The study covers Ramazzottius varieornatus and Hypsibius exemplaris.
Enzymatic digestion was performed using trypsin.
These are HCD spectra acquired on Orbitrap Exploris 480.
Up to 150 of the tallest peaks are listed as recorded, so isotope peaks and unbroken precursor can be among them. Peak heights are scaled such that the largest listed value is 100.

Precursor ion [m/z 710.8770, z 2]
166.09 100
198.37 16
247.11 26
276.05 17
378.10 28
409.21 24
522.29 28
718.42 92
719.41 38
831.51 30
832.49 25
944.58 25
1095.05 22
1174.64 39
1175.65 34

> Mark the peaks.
[(718.42, "y(6)"), (1174.64, "y(10)"), (719.41, "y(6) M+1"), (1175.65, "y(10) M+1"), (831.51, "y(7)"), (522.29, "y(4)"), (378.10, "int(M[Oxidation]DD)"), (247.11, "b(2)"), (944.58, "y(8)"), (409.21, "y(3)")]

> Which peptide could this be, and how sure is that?
VM[Oxidation]DDILPVLFDK
Match confidence: confident, 99%
Could also be: none

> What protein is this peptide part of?
TOG domain-containing protein (RvY_15449-1, A0A1D1W1R7, Ramazzottius varieornatus), residues 1968 to 1979.

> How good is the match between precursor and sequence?
We calculate m/z 710.8733, so the error is +5.3 ppm.